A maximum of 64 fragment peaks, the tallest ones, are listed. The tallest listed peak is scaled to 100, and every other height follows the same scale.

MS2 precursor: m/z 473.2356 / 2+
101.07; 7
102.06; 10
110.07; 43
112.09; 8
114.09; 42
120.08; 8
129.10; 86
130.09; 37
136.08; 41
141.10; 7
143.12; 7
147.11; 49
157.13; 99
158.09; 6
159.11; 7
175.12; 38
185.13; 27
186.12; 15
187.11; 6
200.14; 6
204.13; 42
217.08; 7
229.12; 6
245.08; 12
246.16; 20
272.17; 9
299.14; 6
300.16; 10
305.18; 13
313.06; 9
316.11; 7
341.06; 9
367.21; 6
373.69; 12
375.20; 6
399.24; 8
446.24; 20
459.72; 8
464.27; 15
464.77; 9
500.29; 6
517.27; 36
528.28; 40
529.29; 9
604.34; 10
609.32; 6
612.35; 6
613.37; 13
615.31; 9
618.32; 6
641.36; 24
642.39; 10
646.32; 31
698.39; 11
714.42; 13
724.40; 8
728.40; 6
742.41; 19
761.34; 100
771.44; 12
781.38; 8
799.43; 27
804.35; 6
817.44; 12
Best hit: ALDEAAEAR
Posterior probability: 0.99
Mods: none
Molecular formula: C38H64N12O16
Calculated mass: 944.4563 Da
Bond coverage: 7 of 8
Annotation:
101.07; 7 none
102.06; 10 imm(E)
110.07; 43 none
112.09; 8 imm(R-NH3)
114.09; 42 none
120.08; 8 none
129.10; 86 none
130.09; 37 none
136.08; 41 none
141.10; 7 none
143.12; 7 none
147.11; 49 none
157.13; 99 a2+
158.09; 6 y1-NH3+
159.11; 7 none
175.12; 38 y1+
185.13; 27 b2+
186.12; 15 none
187.11; 6 none
200.14; 6 none
204.13; 42 none
217.08; 7 none
229.12; 6 none
245.08; 12 none
246.16; 20 y2+
272.17; 9 none
299.14; 6 none
300.16; 10 b3+
305.18; 13 none
313.06; 9 none
316.11; 7 internal-DEA
341.06; 9 none
367.21; 6 none
373.69; 12 none
375.20; 6 y3+
399.24; 8 none
446.24; 20 y4+
459.72; 8 none
464.27; 15 none
464.77; 9 none
500.29; 6 none
517.27; 36 y5+
528.28; 40 none
529.29; 9 none
604.34; 10 none
609.32; 6 none
612.35; 6 none
613.37; 13 none
615.31; 9 none
618.32; 6 none
641.36; 24 none
642.39; 10 none
646.32; 31 y6+
698.39; 11 none
714.42; 13 none
724.40; 8 none
728.40; 6 none
742.41; 19 none
761.34; 100 y7+
771.44; 12 none
781.38; 8 none
799.43; 27 none
804.35; 6 none
817.44; 12 none
Likely also present: RIEELTGK, 2+, precursor 473.27. Ions: y1+ 147.11, y2+ 204.13, y3+ 305.18, b3+ 399.24, b4+ 528.28, b5+ 641.36, b6+ 742.41, b7+ 799.43

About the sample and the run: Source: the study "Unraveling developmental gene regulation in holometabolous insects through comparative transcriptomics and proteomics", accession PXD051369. The sample material stems from Bombyx mori. Conditions of this sample: material: whole animal; time: pupa, day 3 post-pupation; stage: pupa. Digestion protease: trypsin. The fragmentation method was HCD, and the measurements were made on Orbitrap Exploris 480.